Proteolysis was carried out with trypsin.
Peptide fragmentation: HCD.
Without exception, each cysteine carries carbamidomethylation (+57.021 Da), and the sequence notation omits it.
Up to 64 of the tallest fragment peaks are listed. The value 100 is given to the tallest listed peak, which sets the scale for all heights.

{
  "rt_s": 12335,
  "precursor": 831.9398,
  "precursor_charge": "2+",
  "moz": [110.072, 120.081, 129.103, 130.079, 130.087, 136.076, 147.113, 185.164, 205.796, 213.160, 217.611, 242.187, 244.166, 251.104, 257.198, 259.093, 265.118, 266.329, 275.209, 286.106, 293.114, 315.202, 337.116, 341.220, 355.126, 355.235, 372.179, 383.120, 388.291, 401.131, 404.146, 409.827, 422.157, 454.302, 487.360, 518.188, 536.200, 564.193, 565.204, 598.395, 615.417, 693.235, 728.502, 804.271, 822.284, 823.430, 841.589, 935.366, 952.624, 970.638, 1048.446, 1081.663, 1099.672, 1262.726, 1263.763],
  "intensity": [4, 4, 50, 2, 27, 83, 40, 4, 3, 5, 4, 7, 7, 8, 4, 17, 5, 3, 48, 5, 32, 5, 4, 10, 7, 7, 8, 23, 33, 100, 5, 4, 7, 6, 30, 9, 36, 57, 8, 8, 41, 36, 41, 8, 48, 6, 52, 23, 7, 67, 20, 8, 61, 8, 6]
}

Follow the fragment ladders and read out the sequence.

The precursor is at m/z 831.9398, its charge is 2+, and its neutral mass is 1661.865 Da.

y-ion ladder, read starting at the C-terminus, from H2O plus a proton (19.018):
y1 147.113: +128.095 = K
y2 275.209: +128.096 = K
y3 388.291: +113.082 = L/I
y4 487.360: +99.069 = V
y5 615.417: +128.057 = Q
y6 728.502: +113.085 = L/I
y7 841.589: +113.087 = L/I
y8 970.638: +129.049 = E
y9 1099.672: +129.034 = E
y10 1262.726: +163.054 = Y
Intact peptide (MH+) less the final y ion: 400.15 = unidentified residues

Series: b; read from: N-terminus; start: a proton (1.007):
b? 286.106: +285.099 = unidentified residues
b? 401.131: +115.025 = D
b? 564.193: +163.062 = Y
b? 693.235: +129.042 = E
b? 822.284: +129.049 = E
b? 935.366: +113.082 = L/I
b? 1048.446: +113.080 = L/I

What the steps support is <gap 285.099>DYEELLQVLKK; they leave the rest open. Each L may be isoleucine.

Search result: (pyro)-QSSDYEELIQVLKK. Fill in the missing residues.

(pyro)-QSS accounts for the 285.099 gap (calc. 285.096).
Total: 1661.851 Da calculated, 1661.865 Da from the precursor.

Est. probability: 0.90
Peaks accounted for: {"y1": 147.11, "y2": 275.21, "y3": 388.29, "y4": 487.36, "y5": 615.42, "y6": 728.50, "y7": 841.59, "y8": 970.64, "y9": 1099.67, "y10": 1262.73, "b3": 286.11, "b4": 401.13, "b5": 564.19, "b6": 693.24, "b7": 822.28, "b8": 935.37, "b9": 1048.45, "y1-H2O": 129.10, "y1-NH3": 130.09, "y2-H2O": 257.20, "y5-NH3": 598.40, "y8-H2O": 952.62, "y9-H2O": 1081.66, "b4-H2O": 383.12, "b7-H2O": 804.27, "a5": 536.20, "precursor-NH3++": 823.43, "int. VL-CO": 185.16, "int. VL": 213.16, "int. LK": 242.19, "int. EE": 259.09, "int. YE-CO": 265.12, "int. YE": 293.11, "int. IQV": 341.22, "int. LIQ": 355.24, "int. EEL": 372.18, "int. YEE-H2O": 404.15, "int. YEE": 422.16, "int. LIQV": 454.30, "imm. Y": 136.08}